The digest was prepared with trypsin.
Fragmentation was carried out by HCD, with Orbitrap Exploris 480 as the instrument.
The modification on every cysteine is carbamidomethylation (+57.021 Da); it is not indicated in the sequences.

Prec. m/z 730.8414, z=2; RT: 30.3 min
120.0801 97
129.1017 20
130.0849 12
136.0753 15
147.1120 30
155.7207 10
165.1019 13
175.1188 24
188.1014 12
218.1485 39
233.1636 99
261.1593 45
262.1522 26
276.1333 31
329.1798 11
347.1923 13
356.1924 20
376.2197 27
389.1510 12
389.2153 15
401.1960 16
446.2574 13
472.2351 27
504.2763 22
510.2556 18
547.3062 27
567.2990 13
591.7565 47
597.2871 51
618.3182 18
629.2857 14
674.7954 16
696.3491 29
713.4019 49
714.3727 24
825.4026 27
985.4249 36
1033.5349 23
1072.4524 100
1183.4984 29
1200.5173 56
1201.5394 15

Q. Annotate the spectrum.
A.
y1 +K	147.1120
y2 +A	218.1485
y3 +E	347.1923
y4 +Y	510.2556
y5 +S	597.2871
y6 +V	696.3491
y7 +E	825.4026
y8 +C	985.4249
y9 +S	1072.4524
y10 +Q	1200.5173
b2 +LF	261.1593
b3 +Q	389.2153
y1-H2O	129.1017
y1-NH3	130.0849
y3-H2O	329.1798
y10-NH3	1183.4984
y10-H2O^2	591.7565
a2	233.1636
FQ internal	276.1333
imm. F	120.0801
imm. Y	136.0753

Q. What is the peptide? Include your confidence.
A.
* LFQSCEVSYEAK [0.99]

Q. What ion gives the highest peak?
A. The ion at m/z 1072.4524 is y9, corresponding to the last 9 residues (SCEVSYEAK), charge 1+.